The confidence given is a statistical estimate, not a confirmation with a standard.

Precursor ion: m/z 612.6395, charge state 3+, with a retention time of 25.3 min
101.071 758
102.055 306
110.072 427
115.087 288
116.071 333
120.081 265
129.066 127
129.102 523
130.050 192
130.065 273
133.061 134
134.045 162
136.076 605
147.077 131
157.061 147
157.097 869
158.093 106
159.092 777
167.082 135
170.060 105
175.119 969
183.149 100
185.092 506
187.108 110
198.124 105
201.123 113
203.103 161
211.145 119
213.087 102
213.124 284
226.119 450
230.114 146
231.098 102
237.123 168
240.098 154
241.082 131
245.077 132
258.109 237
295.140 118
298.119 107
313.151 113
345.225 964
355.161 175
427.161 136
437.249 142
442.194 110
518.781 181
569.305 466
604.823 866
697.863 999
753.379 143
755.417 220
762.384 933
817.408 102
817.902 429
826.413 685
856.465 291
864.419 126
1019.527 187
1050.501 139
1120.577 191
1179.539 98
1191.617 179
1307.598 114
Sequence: SPQEWATYTGRVDAVR, 99%
Chemical formula: C80H122N24O26
Calculated monoisotopic mass: 1834.8962 Da
Share of listed intensity explained: 72%
Source protein: Ankyrin repeat domain-containing protein 33B (ANKRD33B, A6NCL7)
Protein positions: 226-241
Precursor neutral mass: 1834.897 Da
Explained peaks: 101.071 is Q immonium, 102.055 is E immonium, 136.076 is Y immonium, 157.097 is a2, 158.093 is y1-NH3, 159.092 is W immonium, 167.082 is b2-H2O, 175.119 is y1, 185.092 is b2, 198.124 is int. PQ-CO, 226.119 is int. PQ, 230.114 is int. QE-CO, 240.098 is int. QE-H2O, 258.109 is int. QE, 295.140 is b3-H2O, 313.151 is b3, 345.225 is y3, 355.161 is int. PQE, 437.249 is y8++, 442.194 is b4, 518.781 is y9++, 569.305 is y10++, 604.823 is y11++, 697.863 is y12++, 753.379 is y13-H2O++, 755.417 is y7-NH3, 762.384 is y13++, 817.408 is y14-H2O++, 817.902 is y14-NH3++, 826.413 is y14++, 856.465 is y8-NH3, 1019.527 is y9-NH3, 1120.577 is y10-NH3, 1191.617 is y11-NH3

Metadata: The specimen is from Homo sapiens. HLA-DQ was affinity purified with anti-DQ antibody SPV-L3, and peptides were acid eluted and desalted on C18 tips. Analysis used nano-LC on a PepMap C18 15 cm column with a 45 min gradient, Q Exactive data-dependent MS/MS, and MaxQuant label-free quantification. Sample details: strain: EBV-transformed B-lymphoblastoid cell line; material: cells; medium: RPMI with 10% fetal calf serum; extract: HLA-DQ bound peptides, anti-DQ affinity purification and acid elution; method: nano-LC C18, Q Exactive data-dependent acquisition, positive mode. Fragment ions were generated by HCD.